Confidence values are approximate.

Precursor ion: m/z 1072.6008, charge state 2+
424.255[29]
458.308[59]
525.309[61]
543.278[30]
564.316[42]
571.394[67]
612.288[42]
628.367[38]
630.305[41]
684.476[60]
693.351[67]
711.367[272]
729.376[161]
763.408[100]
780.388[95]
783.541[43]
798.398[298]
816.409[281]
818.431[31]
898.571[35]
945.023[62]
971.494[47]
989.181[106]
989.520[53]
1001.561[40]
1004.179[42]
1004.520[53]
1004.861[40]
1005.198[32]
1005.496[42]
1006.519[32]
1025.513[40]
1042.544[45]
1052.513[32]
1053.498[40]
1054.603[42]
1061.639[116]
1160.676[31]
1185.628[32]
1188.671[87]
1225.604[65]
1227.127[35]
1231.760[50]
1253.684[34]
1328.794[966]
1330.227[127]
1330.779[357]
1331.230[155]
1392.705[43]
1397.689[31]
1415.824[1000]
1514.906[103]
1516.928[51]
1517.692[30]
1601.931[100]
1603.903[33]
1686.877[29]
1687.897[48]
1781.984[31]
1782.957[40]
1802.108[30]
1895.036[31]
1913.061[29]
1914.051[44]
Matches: {"AALTGQ[Deamidated]SVSPGIYDVLLLLGR": "probable"}
Formula: C97H162N24O30; Precursor mass error: -0.8 ppm; Intensity explained: 62%; Bonds covered: 13 of 20; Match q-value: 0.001
Peak annotations:
y13	1415.824
y12	1328.794
b9-H2O	798.398
b9	816.409
b8-H2O	711.367
b8	729.376
y9	1061.639
y14	1514.906
y15	1601.931
y5	571.394
y18 2+	945.023
y6	684.476
y4	458.308
b19 13C	1914.051
y7	783.541
b7	630.305
b18-NH3	1782.957
y19 2+	1001.561
y8	898.571
b19-H2O	1895.036
b18-H2O	1781.984
b6	543.278
b17	1686.877
b19	1913.061

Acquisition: Sample conditions: organism: acid mine drainage microbial community; material: biofilm; time: time point 0; setting: laboratory bioreactor, 40 °C, aerobic. Proteins were cut into peptides with trypsin. Recorded with CID fragmentation (instrument: LTQ Orbitrap Velos).